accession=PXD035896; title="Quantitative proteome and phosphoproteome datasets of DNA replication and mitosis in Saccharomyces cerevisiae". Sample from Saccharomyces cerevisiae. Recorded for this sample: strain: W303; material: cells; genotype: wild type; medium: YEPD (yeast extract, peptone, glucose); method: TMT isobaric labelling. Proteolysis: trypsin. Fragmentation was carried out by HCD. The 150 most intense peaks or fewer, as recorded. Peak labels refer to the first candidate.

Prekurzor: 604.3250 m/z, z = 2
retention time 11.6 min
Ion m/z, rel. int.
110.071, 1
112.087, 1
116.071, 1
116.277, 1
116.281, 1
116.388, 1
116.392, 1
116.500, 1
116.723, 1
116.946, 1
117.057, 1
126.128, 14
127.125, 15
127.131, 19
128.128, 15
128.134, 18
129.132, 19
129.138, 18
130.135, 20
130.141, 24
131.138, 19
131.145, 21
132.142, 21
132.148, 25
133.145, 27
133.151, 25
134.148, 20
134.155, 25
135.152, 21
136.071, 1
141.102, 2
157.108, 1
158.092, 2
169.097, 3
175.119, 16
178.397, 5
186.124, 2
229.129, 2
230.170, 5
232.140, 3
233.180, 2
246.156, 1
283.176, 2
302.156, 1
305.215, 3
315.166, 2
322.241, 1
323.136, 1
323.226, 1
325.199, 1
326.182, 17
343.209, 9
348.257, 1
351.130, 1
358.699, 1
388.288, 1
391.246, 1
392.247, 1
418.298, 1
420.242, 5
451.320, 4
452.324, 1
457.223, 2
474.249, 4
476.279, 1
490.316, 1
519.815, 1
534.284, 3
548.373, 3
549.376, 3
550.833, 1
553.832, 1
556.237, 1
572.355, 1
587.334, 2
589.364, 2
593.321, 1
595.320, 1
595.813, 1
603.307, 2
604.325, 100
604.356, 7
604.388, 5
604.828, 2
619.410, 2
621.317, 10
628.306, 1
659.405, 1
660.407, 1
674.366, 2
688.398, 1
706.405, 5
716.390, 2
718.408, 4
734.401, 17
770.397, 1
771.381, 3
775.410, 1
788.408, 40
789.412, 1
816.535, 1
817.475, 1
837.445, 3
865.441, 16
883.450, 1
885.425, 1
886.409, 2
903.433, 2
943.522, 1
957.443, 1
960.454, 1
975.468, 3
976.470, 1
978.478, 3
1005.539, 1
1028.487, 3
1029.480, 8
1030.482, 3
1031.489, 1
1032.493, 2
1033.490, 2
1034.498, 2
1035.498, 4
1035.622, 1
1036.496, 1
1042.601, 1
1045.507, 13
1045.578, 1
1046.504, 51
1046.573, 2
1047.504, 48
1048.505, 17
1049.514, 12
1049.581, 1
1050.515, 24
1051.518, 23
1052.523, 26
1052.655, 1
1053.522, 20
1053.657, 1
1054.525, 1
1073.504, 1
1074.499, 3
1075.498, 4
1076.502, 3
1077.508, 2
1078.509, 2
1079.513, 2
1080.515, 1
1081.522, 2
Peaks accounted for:
175.119	y1 +R
246.156	y2 +A
343.209	y3 +P
474.249	y4 +M
587.334	y5 +L
674.366	y6 +S
788.408	y7 +N
420.242	b1 +(tmtpro)-D
534.284	b2 +N
621.317	b3 +S
734.401	b4 +L
865.441	b5 +M
157.108	y1-H2O
158.092	y1-NH3
229.129	y2-NH3
325.199	y3-H2O
326.182	y3-NH3
457.223	y4-NH3
770.397	y7-H2O
771.381	y7-NH3
716.390	b4-H2O
593.321	a3
706.405	a4
837.445	a5
595.320	precursor-H2O++
595.813	precursor-NH3++
604.325	precursor++
315.166	NSL internal
112.087	imm. R-NH3
305.215	whole tag
126.128	reporter ion
127.125	reporter ion
127.131	reporter ion
128.128	reporter ion
128.134	reporter ion
129.132	reporter ion
129.138	reporter ion
130.135	reporter ion
130.141	reporter ion
131.138	reporter ion
131.145	reporter ion
132.142	reporter ion
132.148	reporter ion
133.145	reporter ion
133.151	reporter ion
134.148	reporter ion
134.155	reporter ion
135.152	reporter ion
604.828	precursor++ M+1
789.412	y7 M+1
Suggested sequence: (tmtpro)-DNSLMPAR
Confidence: 0.99
Calculated monoisotopic mass: 1206.6351 Da
Error: +0.2 ppm
Matched intensity: 62%
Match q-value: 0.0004
Species: Saccharomyces cerevisiae
Observed mass: 1206.635 Da
Order taken from the database: none